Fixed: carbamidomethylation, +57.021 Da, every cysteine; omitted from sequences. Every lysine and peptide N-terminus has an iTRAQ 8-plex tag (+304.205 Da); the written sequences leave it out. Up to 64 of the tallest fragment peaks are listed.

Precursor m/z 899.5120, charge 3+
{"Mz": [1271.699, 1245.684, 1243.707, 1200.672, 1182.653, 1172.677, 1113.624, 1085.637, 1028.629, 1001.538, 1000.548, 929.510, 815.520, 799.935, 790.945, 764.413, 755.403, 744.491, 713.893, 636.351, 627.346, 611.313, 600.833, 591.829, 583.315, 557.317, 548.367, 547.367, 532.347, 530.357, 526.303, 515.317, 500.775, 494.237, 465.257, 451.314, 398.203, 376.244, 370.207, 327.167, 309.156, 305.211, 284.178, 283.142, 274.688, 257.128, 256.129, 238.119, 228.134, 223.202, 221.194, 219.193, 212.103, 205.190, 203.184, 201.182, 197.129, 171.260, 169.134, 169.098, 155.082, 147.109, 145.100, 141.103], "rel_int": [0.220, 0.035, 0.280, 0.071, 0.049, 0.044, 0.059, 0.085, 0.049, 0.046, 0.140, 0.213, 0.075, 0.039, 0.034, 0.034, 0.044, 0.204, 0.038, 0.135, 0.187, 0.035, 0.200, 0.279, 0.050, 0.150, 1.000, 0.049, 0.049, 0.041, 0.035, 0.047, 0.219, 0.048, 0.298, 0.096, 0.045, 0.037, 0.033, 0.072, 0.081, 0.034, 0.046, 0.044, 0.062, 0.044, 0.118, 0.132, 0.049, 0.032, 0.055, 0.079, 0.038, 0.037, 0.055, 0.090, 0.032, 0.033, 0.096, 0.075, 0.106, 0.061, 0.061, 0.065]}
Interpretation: ARPAGGDAISAPGTAAGGVAPVPK - 99%
Error: -3.3 ppm
Matched intensity: 80%
Neutral mass: 2695.514 Da
Order taken from the database: P3-D7, P12-A16, G17-V19, P21-V22
Fragment ions:
| m/z | ion |
|---|---|
| 141.103 | internal PA-CO |
| 155.082 | internal PG |
| 169.098 | internal PA |
| 169.134 | internal PV-CO |
| 197.129 | internal PV |
| 228.134 | internal GVA |
| 238.119 | internal SAP-H2O |
| 256.129 | internal SAP |
| 274.688 | y2++ |
| 305.211 | whole tag |
| 327.167 | internal APGT |
| 376.244 | b1 |
| 398.203 | internal PGTAA |
| 451.314 | y1 |
| 465.257 | b7++ |
| 500.775 | b8++ |
| 515.317 | b2-NH3 |
| 530.357 | y2-H2O |
| 532.347 | b2 |
| 548.367 | y2 |
| 557.317 | b9++ |
| 591.829 | b10-H2O++ |
| 600.833 | b10++ |
| 627.346 | b11-H2O++ |
| 636.351 | b11++ |
| 744.491 | y4 |
| 755.403 | b14-NH3++ |
| 815.520 | y5 |
| 929.510 | b7 |
| 1000.548 | b8 |
| 1028.629 | y8 |
| 1085.637 | a9 |
| 1113.624 | b9 |
| 1182.653 | b10-H2O |
| 1200.672 | b10 |
| 1243.707 | a11 |
| 1271.699 | b11 |

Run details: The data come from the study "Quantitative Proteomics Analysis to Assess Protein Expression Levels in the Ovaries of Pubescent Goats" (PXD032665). Sample from Capra hircus. Sample details: strain: Anhui white goat; material: ovary; itraq mix: prepubertal and pubertal ovaries. The protein sample was treated with trypsin for digestion. Acquisition was done on Q Exactive HF.